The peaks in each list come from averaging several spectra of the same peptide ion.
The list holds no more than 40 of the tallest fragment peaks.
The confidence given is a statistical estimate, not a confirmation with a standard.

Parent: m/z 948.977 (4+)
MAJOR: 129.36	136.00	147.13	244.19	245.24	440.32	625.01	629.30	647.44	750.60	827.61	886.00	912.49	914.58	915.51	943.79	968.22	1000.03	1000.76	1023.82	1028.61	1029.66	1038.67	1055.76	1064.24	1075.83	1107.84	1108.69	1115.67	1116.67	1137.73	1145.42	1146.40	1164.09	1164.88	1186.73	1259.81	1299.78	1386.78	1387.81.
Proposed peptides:
* ELLLHQESDN(deam)SAQLSQIDTEQLLAHLVETEM(ox)IK (40%)
* ELLLHQ(deam)ESDNSAQLSQIDTEQLLAHLVETEM(ox)IK (20%)
* ELLLHQESDNSAQ(deam)LSQIDTEQLLAHLVETEM(ox)IK (20%)
* ELLLHQESDNSAQLSQ(deam)IDTEQLLAHLVETEM(ox)IK (5%)
What each peak is, assuming the first:
1107.84 → y19^2+
943.79 → y16^2+
629.30 → y16^3+
1115.67 → y9
1000.03 → y17^2+
1186.73 → y10
1064.24 → y18^2+
1164.09 → y20^2+
1116.67 → y9 M+1
886.00 → y15^2+
147.13 → y1
1299.78 → y11

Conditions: Species: Zea mays. Dissociation method: HCD. Fragment masses are of low resolution, good to about 0.5 m/z.